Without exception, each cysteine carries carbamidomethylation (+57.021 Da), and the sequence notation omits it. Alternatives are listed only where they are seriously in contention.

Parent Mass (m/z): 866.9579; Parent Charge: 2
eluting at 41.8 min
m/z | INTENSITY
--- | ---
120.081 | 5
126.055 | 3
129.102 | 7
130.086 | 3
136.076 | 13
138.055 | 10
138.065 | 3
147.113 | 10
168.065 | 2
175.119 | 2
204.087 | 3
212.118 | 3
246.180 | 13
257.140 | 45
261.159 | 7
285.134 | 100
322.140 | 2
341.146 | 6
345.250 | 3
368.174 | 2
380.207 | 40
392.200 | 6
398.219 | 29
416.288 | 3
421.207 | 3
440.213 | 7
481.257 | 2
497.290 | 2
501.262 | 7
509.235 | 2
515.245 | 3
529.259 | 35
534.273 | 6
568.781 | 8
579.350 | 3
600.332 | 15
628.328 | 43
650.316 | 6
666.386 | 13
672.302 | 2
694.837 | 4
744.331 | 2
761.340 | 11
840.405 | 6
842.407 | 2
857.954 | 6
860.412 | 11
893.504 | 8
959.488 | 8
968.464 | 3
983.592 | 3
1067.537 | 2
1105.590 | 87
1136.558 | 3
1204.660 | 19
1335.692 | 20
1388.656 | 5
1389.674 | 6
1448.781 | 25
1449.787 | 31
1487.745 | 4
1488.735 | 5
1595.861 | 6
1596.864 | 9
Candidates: {"HFLMVPDQVSYAVVK": "almost certain"}
Formula: C81H125N19O21S
Monoisotopic mass: 1731.9018 Da
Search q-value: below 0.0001
From protein: Tripeptidyl-peptidase 2 (NEZAVI_LOCUS9684, A0A9P0HEE7)
Location: 744-758
Organism: Nezara viridula
Precursor neutral mass: 1731.901 Da
What each peak is: F immonium = 120.08 | y1-H2O = 129.10 | y1-NH3 = 130.09 | Y immonium = 136.08 | y1 = 147.11 | y2 = 246.18 | a2 = 257.14 | int(FL) = 261.16 | b2 = 285.13 | int(SYA) = 322.14 | int(PDQ) = 341.15 | y3 = 345.25 | b3-H2O = 380.21 | int(FLM) = 392.20 | b3 = 398.22 | y4 = 416.29 | int(VSYA) = 421.21 | int(VPDQ) = 440.21 | a4 = 501.26 | b4 = 529.26 | b9++ = 534.27 | b10-H2O++ = 568.78 | y5 = 579.35 | a5 = 600.33 | b5 = 628.33 | b11-H2O++ = 650.32 | y6 = 666.39 | b12++ = 694.84 | b7 = 840.41 | parent-H2O++ = 857.95 | y8 = 893.50 | b8 = 968.46 | b9 = 1067.54 | y10 = 1105.59 | b10-H2O = 1136.56 | y11 = 1204.66 | y12 = 1335.69 | b12 = 1388.66 | y13 = 1448.78 | y13 M+1 = 1449.79 | b13 = 1487.75 | b13 M+1 = 1488.74 | y14 = 1595.86 | y14 M+1 = 1596.86

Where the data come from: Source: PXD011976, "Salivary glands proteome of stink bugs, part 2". The sample under study is from Nezara viridula. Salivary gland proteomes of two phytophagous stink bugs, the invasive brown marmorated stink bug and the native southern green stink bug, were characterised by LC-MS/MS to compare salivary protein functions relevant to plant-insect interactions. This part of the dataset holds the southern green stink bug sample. Experimental condition: material: salivary glands; sex and stage: mature female; extract: soluble protein extract, trypsin digest. Peptides were generated by digestion with trypsin. Which instrument? Q Exactive Plus.